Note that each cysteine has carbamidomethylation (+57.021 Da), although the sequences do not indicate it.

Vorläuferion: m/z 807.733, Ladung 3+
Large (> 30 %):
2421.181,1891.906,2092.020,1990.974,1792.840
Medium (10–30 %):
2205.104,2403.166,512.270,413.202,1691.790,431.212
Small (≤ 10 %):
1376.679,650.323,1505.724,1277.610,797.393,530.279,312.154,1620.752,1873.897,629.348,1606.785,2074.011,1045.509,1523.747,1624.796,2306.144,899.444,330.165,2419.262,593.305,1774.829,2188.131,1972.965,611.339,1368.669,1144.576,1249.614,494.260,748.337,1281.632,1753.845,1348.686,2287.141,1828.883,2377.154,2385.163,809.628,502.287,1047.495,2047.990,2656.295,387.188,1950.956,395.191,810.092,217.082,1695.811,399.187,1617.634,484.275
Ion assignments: b2 217.082, b3-H2O 312.154, b3 330.165, internal VTAD 387.188, b4-H2O 413.202, b4 431.212, a5 502.287, b5-H2O 512.270, b5 530.279, y5 593.305, b6-H2O 611.339, b6 629.348, y6 650.323, y7 797.393, y9 1045.509, y10 1144.576, a12 1249.614, b12 1277.610, y11 1281.632, a13 1348.686, y12 1368.669, b13 1376.679, y13 1505.724, b14 1523.747, b15-H2O 1606.785, y14 1620.752, b15 1624.796, y15 1691.790, b16-H2O 1753.845, y16-H2O 1774.829, y16 1792.840, b17 1828.883, y17-H2O 1873.897, y17 1891.906, y18-H2O 1972.965, y18 1990.974, y19-H2O 2074.011, y19 2092.020, y20 2205.104, y21 2306.144, precursor 2421.181
First choice: DTLTVVTADHSHVFTFGGYTPR [confident, 99%]
Mods: none
Elemental formula: C109H161N29O34
Explained intensity: 92%
Bonds covered: 17 of 21
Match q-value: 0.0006

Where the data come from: Organism of origin: Mus musculus. Recorded for this sample: treatment: proximity-dependent biotinylation of Lima1 interactors; extract: anti-biotin antibody enrichment of biotinylated peptides. The proteins were cleaved with trypsin. MS used: timsTOF Pro. Multiply charged fragments may be listed at their singly charged m/z, since the data were charge-deconvoluted.